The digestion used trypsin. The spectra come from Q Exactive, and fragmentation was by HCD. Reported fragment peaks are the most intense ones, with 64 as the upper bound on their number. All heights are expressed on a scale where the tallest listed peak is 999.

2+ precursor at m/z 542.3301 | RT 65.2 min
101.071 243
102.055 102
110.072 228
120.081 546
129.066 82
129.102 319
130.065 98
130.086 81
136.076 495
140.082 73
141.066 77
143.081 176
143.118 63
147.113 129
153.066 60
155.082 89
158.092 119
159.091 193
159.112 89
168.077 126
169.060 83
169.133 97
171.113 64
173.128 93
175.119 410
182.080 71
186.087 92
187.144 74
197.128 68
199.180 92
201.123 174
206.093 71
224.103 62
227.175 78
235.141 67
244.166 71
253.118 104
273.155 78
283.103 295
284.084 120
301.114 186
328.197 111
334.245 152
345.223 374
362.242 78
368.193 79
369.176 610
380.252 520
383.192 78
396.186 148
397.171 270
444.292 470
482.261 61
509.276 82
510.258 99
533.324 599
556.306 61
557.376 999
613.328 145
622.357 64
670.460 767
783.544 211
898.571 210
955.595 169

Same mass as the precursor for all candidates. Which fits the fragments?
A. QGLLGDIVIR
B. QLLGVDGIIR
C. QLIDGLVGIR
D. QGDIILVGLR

Best fit: D
A count of matched b and y ions gives 4 for A, 2 for B, 5 for C and 10 for D.

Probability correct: 99%
Peaks accounted for:
101.07 a1
143.12 internal-GL-CO
158.09 a2
168.08 b2-H2O
169.06 b2-NH3
171.11 internal-GL
175.12 y1
186.09 b2
199.18 internal-II-CO
227.18 internal-II
283.10 b3-H2O
284.08 b3-NH3
301.11 b3
328.20 y3-NH3
345.22 y3
396.19 b4-H2O
397.17 b4-NH3
444.29 y4
509.28 b5-H2O
510.26 b5-NH3
533.32 prec-H2O++
557.38 y5
622.36 b6-H2O
670.46 y6
783.54 y7
898.57 y8
955.60 y9